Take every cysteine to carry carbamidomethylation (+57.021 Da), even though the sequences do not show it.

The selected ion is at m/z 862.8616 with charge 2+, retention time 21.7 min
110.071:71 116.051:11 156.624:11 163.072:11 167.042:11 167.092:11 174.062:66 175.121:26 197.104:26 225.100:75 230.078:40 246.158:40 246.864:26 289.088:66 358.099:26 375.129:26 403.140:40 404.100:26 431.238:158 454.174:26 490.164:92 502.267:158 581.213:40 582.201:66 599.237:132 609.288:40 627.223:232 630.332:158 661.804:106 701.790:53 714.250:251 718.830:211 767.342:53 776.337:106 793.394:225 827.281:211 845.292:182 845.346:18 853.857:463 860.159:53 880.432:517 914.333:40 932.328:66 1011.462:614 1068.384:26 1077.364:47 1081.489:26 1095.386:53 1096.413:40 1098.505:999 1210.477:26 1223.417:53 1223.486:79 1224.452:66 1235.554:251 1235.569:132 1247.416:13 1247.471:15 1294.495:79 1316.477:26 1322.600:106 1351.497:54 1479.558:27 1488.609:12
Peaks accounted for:
175.121 y1 +R
246.158 y2 +A
431.238 y4 +GQ
502.267 y5 +A
630.332 y6 +Q
793.394 y7 +Y
880.432 y8 +S
1011.462 y9 +M
1098.505 y10 +S
1235.554 y11 +H
1322.600 y12 +S
661.804 y12^2
718.830 y13^2 +N
776.337 y14^2 +D
289.088 b2 +[+42.0106]-MD
490.164 b4 +NS
627.223 b5 +H
714.250 b6 +S
845.292 b7 +M
932.328 b8 +S
1095.386 b9 +Y
1294.495 b11 +QA
1351.497 b12 +G
1479.558 b13 +Q
1081.489 y10-17
609.288 y11-18^2
767.342 y14-18^2
827.281 b7-18
1077.364 b9-18
375.129 a3
853.857 precursor-18^2
197.104 internal-SH-28
225.100 internal-SH
230.078 internal-DN
454.174 internal-DNSH
110.071 immonium H
Plausible peptides:
#1 [+42.0106]-MDNSHSMSYQAGQAR: 0.99
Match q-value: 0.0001
Order taken from the database: none

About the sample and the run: The material is from Actinidia chinensis. The peptides result from digestion with trypsin. Mass spectrometer: TripleTOF 6600.